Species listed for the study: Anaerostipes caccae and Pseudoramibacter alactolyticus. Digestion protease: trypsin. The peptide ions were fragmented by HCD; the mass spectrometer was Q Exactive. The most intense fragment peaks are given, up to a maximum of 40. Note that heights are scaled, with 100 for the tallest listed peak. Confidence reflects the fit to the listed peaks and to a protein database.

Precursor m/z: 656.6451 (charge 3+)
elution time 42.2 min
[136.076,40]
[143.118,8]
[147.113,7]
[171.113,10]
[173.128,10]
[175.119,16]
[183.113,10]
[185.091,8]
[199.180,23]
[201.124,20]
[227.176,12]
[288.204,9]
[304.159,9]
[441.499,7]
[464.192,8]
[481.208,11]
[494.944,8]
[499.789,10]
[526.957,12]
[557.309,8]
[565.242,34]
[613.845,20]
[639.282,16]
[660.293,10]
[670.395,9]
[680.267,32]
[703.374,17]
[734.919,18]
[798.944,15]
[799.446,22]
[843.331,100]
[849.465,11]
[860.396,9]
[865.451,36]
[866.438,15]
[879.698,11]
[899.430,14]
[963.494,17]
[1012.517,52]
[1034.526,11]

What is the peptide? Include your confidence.
IIASHDLDFIYDTC[+57.0215]ER, confident, 99%

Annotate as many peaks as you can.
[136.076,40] imm(Y)
[143.118,8] ?
[147.113,7] ?
[171.113,10] ?
[173.128,10] ?
[175.119,16] y1
[183.113,10] ?
[185.091,8] ?
[199.180,23] a2
[201.124,20] ?
[227.176,12] b2
[288.204,9] ?
[304.159,9] y2
[441.499,7] ?
[464.192,8] y3
[481.208,11] ?
[494.944,8] ?
[499.789,10] ?
[526.957,12] ?
[557.309,8] ?
[565.242,34] y4
[613.845,20] ?
[639.282,16] ?
[660.293,10] ?
[670.395,9] ?
[680.267,32] y5
[703.374,17] ?
[734.919,18] ?
[798.944,15] ?
[799.446,22] ?
[843.331,100] y6
[849.465,11] ?
[860.396,9] ?
[865.451,36] b8
[866.438,15] ?
[879.698,11] ?
[899.430,14] ?
[963.494,17] ?
[1012.517,52] b9
[1034.526,11] ?